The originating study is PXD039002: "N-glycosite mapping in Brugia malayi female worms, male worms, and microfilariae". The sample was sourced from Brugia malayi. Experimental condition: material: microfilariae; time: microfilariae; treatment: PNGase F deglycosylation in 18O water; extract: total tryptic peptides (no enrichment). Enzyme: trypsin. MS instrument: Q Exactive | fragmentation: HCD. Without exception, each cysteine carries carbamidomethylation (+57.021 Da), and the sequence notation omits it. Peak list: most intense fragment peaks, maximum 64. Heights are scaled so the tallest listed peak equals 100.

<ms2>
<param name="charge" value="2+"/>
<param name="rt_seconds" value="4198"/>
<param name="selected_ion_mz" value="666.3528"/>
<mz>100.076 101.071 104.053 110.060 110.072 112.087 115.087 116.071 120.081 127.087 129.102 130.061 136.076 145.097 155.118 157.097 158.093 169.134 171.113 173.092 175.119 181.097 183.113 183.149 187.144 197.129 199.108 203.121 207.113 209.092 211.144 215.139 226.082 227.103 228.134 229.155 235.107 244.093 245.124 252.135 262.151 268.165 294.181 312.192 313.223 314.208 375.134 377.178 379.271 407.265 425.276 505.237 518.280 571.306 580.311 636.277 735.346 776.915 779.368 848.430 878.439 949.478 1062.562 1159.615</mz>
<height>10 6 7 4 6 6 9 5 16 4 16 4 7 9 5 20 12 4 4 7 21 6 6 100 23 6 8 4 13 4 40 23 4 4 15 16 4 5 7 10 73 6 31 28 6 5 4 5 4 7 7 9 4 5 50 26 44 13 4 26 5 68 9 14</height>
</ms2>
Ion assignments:
m/z 175.119: y1+ +R
m/z 262.151: y2+ +S
m/z 377.178: y3+ +D
m/z 505.237: y4+ +Q
m/z 636.277: y5+ +M
m/z 735.346: y6+ +V
m/z 848.430: y7+ +I
m/z 949.478: y8+ +T
m/z 1062.562: y9+ +I
m/z 1159.615: y10+ +P
m/z 580.311: y10++
m/z 173.092: b2+ +AT
m/z 158.093: y1-NH3+
m/z 245.124: y2-NH3+
m/z 571.306: y10-H2O++
m/z 252.135: b3-H2O+
m/z 145.097: a2+
m/z 171.113: internal TP-CO
m/z 181.097: internal TP-H2O
m/z 183.149: internal PI-CO
m/z 187.144: internal IT-CO
m/z 197.129: internal IT-H2O
m/z 199.108: internal TP
m/z 211.144: internal PI
m/z 215.139: internal IT
m/z 244.093: internal QD
m/z 294.181: internal TPI-H2O
m/z 312.192: internal TPI
m/z 314.208: internal TIV
m/z 375.134: internal MQD
m/z 425.276: internal PITI
m/z 101.071: imm(Q)
m/z 104.053: imm(M)
m/z 112.087: imm(R-NH3)
What it could be:
1) ATPITIVMQDSR (99%)
Theoretical neutral mass: 1330.6915 Da
Error: -0.3 ppm
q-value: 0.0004
Protein: BMA-EFTU-2 (bma-eftu-2, A0A1U7F448)
Residues: 187-198
Taxon: Brugia malayi
Precursor neutral mass: 1330.691 Da